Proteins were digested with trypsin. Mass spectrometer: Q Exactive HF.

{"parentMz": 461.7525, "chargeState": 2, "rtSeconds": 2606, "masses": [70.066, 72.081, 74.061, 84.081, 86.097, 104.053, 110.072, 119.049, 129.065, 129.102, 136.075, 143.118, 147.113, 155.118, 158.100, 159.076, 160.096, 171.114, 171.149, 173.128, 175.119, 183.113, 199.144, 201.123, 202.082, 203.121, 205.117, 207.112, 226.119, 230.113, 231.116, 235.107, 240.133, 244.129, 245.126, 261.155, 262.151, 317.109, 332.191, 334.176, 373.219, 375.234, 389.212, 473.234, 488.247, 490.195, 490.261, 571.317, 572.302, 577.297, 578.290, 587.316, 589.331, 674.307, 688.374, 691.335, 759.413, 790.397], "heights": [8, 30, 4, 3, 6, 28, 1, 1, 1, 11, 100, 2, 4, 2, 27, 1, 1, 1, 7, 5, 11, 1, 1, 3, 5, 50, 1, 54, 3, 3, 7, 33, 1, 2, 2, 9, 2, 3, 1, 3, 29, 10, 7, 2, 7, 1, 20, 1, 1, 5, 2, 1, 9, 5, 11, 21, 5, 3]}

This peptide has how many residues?
9 residues.

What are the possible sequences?
YAVVTGANK
Probability correct: 99%

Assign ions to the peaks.
y1 (147.113), y2 (261.155), y3 (332.191), y4 (389.212), y5 (490.261), y6 (589.331), b2 (235.107), b3 (334.176), y1-H2O (129.102), y2-NH3 (244.129), y5-NH3 (473.234), y6-H2O (571.317), y6-NH3 (572.302), a2 (207.112), int(GA) (129.065), int(AV-CO) (143.118), int(TG) (159.076), int(AV) (171.114), int(VV-CO) (171.149), int(VT-CO) (173.128), int(VT-H2O) (183.113), int(VV) (199.144), int(VT) (201.123), int(TGA) (230.113), imm V (72.081), imm T (74.061), imm K-NH3 (84.081), imm Y (136.075)

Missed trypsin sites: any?
None.

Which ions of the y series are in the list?
y1, y2, y3, y4, y5 and y6.